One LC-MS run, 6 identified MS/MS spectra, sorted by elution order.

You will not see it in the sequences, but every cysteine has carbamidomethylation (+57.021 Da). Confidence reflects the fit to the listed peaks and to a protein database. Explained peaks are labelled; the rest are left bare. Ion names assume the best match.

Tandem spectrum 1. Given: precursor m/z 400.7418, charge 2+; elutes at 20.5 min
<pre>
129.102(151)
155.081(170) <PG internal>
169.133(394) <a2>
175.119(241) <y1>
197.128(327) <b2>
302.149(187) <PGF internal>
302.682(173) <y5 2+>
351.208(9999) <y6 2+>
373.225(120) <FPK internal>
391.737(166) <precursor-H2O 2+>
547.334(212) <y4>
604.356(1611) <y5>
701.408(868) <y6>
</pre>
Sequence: VPGFPKR (confident)
Modified residues: none
Precursor mass error: -1.8 ppm
Cleavages seen: 4 of 6

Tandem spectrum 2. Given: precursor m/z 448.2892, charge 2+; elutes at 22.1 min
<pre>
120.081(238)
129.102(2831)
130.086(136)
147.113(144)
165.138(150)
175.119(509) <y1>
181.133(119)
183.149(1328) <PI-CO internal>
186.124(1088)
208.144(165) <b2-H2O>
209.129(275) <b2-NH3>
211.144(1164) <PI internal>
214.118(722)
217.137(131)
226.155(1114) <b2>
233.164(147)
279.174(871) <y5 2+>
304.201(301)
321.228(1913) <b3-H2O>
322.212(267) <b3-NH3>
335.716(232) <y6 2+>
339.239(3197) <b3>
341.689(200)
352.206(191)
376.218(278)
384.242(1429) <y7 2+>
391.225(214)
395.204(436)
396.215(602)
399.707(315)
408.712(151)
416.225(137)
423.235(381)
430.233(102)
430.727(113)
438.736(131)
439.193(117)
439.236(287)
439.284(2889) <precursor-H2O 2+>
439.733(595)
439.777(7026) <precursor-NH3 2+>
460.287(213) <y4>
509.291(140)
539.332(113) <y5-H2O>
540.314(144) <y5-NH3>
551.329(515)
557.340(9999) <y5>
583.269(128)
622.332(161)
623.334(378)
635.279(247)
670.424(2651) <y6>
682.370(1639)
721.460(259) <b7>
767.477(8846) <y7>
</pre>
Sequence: KPIPTLAR (confident)
Modified residues: none
Precursor mass error: -1.4 ppm
Cleavages seen: 5 of 7

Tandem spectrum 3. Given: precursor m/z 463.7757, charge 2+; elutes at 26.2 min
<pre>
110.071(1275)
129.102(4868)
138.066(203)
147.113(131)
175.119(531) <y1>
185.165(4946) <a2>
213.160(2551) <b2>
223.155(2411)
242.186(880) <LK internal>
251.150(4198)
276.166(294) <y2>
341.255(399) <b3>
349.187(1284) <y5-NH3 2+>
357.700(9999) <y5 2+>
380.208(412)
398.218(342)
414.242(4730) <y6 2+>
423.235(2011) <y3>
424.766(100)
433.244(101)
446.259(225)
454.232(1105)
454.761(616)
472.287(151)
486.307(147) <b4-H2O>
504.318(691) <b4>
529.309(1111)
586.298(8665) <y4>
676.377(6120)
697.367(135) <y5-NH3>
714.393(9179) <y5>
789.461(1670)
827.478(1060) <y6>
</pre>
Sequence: VLKYFTR (confident)
Modified residues: none
Precursor mass error: -1.8 ppm
Cleavages seen: 6 of 6

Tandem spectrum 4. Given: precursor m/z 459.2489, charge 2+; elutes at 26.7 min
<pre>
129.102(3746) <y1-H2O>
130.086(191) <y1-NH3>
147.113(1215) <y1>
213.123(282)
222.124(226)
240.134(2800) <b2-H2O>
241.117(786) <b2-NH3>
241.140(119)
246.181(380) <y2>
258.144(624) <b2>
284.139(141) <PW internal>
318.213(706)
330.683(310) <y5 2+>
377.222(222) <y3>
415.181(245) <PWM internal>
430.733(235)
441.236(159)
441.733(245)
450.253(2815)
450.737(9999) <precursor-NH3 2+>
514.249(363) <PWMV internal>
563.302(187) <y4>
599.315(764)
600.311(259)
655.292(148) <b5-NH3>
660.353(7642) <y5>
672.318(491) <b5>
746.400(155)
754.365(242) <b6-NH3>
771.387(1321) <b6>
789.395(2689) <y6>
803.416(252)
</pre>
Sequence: KEPWMVK (confident)
Modified residues: none
Precursor mass error: -0.9 ppm
Cleavages seen: 6 of 6

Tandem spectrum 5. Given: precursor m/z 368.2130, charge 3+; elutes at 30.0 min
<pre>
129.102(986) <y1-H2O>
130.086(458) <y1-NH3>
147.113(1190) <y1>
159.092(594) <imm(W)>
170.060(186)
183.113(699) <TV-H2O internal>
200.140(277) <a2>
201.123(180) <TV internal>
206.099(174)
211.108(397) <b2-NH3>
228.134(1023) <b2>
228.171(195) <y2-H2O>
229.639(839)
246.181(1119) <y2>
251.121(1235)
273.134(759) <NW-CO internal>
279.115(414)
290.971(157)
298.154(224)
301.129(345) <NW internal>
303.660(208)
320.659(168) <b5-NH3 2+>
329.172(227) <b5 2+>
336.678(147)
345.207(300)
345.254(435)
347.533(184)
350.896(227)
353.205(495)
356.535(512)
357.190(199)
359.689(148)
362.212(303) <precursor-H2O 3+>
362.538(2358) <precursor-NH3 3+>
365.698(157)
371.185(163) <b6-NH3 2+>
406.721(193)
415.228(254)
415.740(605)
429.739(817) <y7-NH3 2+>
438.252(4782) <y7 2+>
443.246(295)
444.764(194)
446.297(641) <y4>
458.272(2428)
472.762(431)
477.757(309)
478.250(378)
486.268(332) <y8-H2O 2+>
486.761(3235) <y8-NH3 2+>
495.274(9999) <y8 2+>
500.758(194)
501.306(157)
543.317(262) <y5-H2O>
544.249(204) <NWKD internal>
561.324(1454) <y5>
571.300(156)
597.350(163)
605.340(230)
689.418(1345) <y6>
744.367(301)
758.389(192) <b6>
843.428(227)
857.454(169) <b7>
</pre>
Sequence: LNWKDTVVK (confident)
Modified residues: none
Precursor mass error: -1.0 ppm
Cleavages seen: 8 of 8

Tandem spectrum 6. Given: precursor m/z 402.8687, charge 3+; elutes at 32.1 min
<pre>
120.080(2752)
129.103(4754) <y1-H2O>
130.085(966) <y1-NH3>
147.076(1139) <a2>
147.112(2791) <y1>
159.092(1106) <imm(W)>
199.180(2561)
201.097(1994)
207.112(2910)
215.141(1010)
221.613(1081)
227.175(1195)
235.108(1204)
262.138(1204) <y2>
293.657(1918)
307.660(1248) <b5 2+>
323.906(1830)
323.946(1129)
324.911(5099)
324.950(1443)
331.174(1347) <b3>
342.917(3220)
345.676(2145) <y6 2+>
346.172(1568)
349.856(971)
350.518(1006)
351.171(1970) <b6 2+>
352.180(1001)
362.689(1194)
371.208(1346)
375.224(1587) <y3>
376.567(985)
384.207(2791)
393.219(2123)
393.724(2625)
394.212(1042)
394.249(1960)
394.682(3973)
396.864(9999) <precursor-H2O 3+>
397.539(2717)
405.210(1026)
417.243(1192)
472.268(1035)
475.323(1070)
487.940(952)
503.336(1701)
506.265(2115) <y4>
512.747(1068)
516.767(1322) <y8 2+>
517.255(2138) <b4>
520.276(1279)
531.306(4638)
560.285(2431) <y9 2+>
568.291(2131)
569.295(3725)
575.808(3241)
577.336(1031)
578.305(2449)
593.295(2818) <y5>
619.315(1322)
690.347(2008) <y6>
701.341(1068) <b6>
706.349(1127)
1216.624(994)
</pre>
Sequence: SSRWPSMLDK (confident)
Modified residues: none
Precursor mass error: -1.7 ppm
Cleavages seen: 9 of 9

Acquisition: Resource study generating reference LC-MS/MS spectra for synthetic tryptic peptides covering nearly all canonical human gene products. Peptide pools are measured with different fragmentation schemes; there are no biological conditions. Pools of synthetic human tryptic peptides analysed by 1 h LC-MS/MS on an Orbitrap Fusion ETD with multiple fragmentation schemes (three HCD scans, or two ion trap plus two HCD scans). Conditions of this sample: run type: standard. Ions fragmented via HCD. The sample consists of synthetic peptides.